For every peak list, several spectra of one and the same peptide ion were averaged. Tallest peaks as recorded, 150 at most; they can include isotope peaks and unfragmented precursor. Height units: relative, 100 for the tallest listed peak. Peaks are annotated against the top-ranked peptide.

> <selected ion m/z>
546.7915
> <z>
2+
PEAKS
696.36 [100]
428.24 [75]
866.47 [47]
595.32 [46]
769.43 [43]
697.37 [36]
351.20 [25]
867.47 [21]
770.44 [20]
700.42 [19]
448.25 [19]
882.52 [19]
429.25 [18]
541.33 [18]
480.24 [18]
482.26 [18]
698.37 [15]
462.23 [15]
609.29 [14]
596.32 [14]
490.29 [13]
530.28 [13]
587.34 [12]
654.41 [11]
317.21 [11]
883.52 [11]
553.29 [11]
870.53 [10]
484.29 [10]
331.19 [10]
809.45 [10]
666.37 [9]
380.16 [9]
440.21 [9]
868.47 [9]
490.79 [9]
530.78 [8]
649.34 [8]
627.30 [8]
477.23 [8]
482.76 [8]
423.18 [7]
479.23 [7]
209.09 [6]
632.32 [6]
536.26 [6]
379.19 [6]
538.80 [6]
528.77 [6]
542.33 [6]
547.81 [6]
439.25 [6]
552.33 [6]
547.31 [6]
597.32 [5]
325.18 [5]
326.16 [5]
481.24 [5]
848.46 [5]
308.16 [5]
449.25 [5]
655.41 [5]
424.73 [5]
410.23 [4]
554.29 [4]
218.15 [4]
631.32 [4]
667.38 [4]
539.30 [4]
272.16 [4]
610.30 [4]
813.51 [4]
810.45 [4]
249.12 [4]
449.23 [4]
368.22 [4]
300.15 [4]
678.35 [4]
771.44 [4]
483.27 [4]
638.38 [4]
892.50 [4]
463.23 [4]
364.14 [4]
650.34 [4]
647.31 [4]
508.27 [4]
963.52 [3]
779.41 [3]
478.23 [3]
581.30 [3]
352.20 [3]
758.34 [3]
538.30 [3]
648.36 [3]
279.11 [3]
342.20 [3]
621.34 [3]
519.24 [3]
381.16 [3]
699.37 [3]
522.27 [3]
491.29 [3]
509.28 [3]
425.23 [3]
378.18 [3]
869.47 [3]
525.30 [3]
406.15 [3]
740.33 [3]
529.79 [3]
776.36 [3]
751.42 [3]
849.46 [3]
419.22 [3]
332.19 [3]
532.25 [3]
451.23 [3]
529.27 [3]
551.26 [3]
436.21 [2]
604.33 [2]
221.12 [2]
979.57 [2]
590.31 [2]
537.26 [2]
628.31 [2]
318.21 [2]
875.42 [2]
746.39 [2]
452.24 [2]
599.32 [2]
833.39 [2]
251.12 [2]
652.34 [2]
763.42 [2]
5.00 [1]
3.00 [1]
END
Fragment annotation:
y(2) +AK: 218.15
y(3) +V: 317.21
y(4) +M: 448.25
y(5) +F: 595.32
y(6) +T: 696.36
y(7) +L: 809.45
y(8) +G: 866.47
y(9) +P: 963.52
y(9)(2+): 482.26
b(7): 776.36
b(8) +V: 875.42
y(6)-H2O: 678.35
y(8)-H2O: 848.46
y(8)-H2O(2+): 424.73
b(2)-H2O: 209.09
b(4)-H2O: 379.19
b(5)-H2O: 480.24
b(6)-H2O: 627.30
b(7)-H2O: 758.34
internal GLT: 272.16
internal FMV: 378.18
internal TFM: 380.16
internal GLTF: 419.22
internal TFMV: 479.23
internal PGLTFM: 647.31
y(3) iso1: 318.21
internal TFM iso1: 381.16
y(8)-H2O(2+) iso1: 425.23
y(4) iso1: 449.25
b(5)-H2O iso1: 481.24
y(9)(2+) iso1: 482.76
y(9)(2+) iso2: 483.27
y(5) iso1: 596.32
y(5) iso2: 597.32
b(6)-H2O iso1: 628.31
y(6) iso1: 697.37
y(6) iso2: 698.37
y(6) iso3: 699.37
y(7) iso1: 810.45
y(8)-H2O iso1: 849.46
y(8) iso1: 867.47
y(8) iso2: 868.47
y(8) iso3: 869.47
Best candidate: EPGLTFMVAK
Assignment confidence: 0.99
Modified residues: none
Molecular formula: C50H81N11O14S
Theoretical neutral mass: 1091.5685 Da
Matched intensity: 42%
Residues whose order the peaks leave open: A9-K10

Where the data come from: Sample species: Zea mays. How were the ions fragmented? By CID.